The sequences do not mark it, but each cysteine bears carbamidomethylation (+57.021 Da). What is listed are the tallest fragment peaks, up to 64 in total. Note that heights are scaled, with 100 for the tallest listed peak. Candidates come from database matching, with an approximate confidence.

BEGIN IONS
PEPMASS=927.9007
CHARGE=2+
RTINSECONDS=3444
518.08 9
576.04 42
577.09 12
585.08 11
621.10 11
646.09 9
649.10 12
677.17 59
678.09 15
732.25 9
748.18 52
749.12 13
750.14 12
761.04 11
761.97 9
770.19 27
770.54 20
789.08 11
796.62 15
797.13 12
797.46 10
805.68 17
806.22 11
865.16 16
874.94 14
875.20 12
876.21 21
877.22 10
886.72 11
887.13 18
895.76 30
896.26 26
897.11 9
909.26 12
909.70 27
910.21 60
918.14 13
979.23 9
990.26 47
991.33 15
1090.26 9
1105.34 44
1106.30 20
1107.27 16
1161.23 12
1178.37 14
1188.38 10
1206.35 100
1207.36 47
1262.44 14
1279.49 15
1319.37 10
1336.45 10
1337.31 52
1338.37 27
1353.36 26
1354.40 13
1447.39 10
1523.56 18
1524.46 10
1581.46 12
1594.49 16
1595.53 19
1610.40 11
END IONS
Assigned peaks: 576.04 = y6, 677.17 = y7 +T, 748.18 = y8 +A, 876.21 = y9 +Q, 990.26 = y10 +N, 1105.34 = y11 +D, 1206.35 = y12 +T, 1337.31 = y13 +M, 1523.56 = y14 +W, 1610.40 = y15 +S, 805.68 = y15++, 518.08 = b4, 649.10 = b5 +M, 750.14 = b6 +T, 865.16 = b7 +D, 979.23 = b8 +N, 1178.37 = b10 +QA, 1279.49 = b11 +T, 1336.45 = b12 +G, 1188.38 = y12-H2O, 732.25 = b6-H2O, 1090.26 = b9-NH3, 1161.23 = b10-NH3, 1262.44 = b11-NH3, 1447.39 = b13-H2O, 621.10 = a5, 1319.37 = b12-NH3 or y13-H2O, 577.09 = y6 isotope, 678.09 = y7 isotope, 749.12 = y8 isotope, 877.22 = y9 isotope, 991.33 = y10 isotope, 1106.30 = y11 isotope, 1207.36 = y12 isotope, 1338.37 = y13 isotope, 1524.46 = y14 isotope
Rank 1: LMSWMTDNQATGEDGAK (medium); alternatively LM(ox)AWMTDNQATGEDGAK (very low)
Precursor neutral mass: 1853.787 Da

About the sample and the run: Species: Rhizobium cf. leguminosarum. Conditions of this sample: material: whole cell lysate; treatment: sulfoquinovose. Peptides were generated by digestion with trypsin. Spectra from LTQ Orbitrap Elite, fragmentation method CID. Fragment tolerance: 0.5 m/z.